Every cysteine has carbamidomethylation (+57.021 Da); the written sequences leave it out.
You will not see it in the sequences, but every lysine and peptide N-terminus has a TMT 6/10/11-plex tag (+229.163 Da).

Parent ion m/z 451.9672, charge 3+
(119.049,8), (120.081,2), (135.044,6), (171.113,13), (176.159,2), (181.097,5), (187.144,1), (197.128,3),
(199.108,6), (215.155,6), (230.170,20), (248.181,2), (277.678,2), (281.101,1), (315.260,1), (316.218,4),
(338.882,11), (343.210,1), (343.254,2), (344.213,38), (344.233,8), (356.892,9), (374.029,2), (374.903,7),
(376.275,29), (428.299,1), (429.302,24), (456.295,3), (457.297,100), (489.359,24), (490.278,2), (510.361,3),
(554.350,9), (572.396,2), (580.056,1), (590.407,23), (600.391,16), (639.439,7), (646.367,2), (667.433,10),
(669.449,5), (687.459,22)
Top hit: NIPIPTLK
Posterior probability: 99%
Formula: C58[13C]8H114N12[15N]2O15
Error: +0.0 ppm
Intensity explained: 79%
Cleavages seen: 7 of 7
Measured neutral mass: 1352.880 Da
Fragment matches: 457.297 [b2], 344.213 [b1], 376.275 [y1], 489.359 [y2], 429.302 [a2], 590.407 [y3], 687.459 [y4], 230.170 [whole tag], 171.113 [int(PT-CO)], 667.433 [b4], 554.350 [b3], 344.233 [y4++], 639.439 [a4], 199.108 [int(PT)], 181.097 [int(PT-H2O)], 669.449 [y4-H2O], 316.218 [a1], 572.396 [y3-H2O]

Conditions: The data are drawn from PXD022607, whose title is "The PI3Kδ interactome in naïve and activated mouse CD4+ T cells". Sample from Mus musculus. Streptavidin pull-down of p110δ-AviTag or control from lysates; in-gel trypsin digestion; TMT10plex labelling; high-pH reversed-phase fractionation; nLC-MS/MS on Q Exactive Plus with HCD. Conditions of this sample: material: CD4+ T cell blasts; extract: streptavidin affinity purification; mixed: p110δ-AviTag vs control pull-down, unstimulated vs TCR-stimulated. Digestion enzyme: trypsin. Spectra were acquired by HCD fragmentation; the instrument was Q Exactive Plus.